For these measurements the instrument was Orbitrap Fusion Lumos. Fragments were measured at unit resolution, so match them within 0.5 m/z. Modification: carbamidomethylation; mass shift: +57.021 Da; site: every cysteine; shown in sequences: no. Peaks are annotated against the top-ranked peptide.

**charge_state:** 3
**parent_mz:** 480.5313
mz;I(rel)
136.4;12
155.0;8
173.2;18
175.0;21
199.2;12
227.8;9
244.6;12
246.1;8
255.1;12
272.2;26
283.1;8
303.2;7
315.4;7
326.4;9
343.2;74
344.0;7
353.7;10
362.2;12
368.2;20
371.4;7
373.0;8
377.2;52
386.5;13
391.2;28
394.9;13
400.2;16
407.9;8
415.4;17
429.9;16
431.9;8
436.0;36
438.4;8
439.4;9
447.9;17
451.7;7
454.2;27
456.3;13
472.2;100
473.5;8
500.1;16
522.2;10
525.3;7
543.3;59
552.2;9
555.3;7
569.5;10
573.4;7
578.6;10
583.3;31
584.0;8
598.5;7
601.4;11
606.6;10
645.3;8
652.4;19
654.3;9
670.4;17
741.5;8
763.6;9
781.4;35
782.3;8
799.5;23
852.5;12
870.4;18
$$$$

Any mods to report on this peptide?
Yes. Modification entry: phosphorylation on S6.

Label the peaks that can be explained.
mz,ion
175.0,y1
272.2,y2
543.3,y5
255.1,y2-NH3
525.3,y5-H2O
371.4,y7-H3PO4 2+
583.3,b5-H2O
400.2,b7-H3PO4 2+
573.4,a5
343.2,y3 or b3
436.0,b8-H3PO4 2+ or y8-H3PO4 2+
454.2,b4-H2O or y4-H2O
472.2,y4 or b4
500.1,b9-H3PO4 2+ or y9-H3PO4 2+
870.4,y8-H3PO4 or b8-H3PO4
447.9,prec-H3PO4 3+

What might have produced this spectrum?
EGREES[+79.9663]EAEAPR
Confidence: high
Other candidates: none

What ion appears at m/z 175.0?
The peak at m/z 175.0 is y1: the last residue (R), charge 1+.

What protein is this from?
Nestin (NES, P48681), residues 1170 to 1181.

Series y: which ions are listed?
y1, y2 and y5.